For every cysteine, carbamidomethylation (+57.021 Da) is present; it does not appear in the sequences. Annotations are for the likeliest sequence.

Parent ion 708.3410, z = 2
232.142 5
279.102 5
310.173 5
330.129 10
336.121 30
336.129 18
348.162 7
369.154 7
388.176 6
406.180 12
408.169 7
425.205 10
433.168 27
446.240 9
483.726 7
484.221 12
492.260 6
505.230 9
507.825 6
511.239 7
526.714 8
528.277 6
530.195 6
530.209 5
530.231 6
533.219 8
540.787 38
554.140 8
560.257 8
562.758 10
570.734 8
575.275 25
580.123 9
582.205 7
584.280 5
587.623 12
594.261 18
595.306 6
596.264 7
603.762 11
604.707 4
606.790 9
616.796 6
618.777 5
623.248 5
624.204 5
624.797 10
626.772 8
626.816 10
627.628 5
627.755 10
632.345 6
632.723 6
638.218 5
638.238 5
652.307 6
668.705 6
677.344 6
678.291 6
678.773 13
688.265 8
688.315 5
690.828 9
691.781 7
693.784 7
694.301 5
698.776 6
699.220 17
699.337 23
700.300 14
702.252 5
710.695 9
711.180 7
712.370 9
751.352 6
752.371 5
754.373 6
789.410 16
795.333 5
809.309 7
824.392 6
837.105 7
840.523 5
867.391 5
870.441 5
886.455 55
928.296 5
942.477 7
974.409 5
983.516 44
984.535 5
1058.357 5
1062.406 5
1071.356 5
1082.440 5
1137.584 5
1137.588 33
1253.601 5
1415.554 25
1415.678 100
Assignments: 232.142 [y2], 279.102 [b2], 336.121 [b3], 433.168 [b4], 446.240 [y4], 492.260 [y9++], 530.231 [b5], 540.787 [y10++], 575.275 [y5], 626.816 [y12++], 699.337 [precursor-H2O++], 789.410 [y7], 886.455 [y8], 983.516 [y9], 1137.588 [y11], 1415.678 [precursor]
Interpretation: YDGPPPLTEVDGR - 99%
Modifications: none
Formula: C62H94N16O22
Precursor mass error: -3.8 ppm
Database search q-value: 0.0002
Precursor neutral mass: 1414.667 Da
Specificity: one end was not made by the enzyme
Order not fixed by the main ion series: L7-T8, V10-D11, G12-R13

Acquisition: The sample derives from Akkermansia muciniphila ATCC BAA-835. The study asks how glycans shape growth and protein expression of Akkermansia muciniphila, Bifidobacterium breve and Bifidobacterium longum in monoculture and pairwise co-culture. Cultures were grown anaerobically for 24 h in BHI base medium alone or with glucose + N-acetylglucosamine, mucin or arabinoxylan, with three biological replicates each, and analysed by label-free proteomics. Sample conditions: strain: ATCC BAA-835; treatment: monoculture; medium: BHI base medium; material: cell pellet; time: 24 h. Digestion enzyme: trypsin. MS instrument: timsTOF Pro.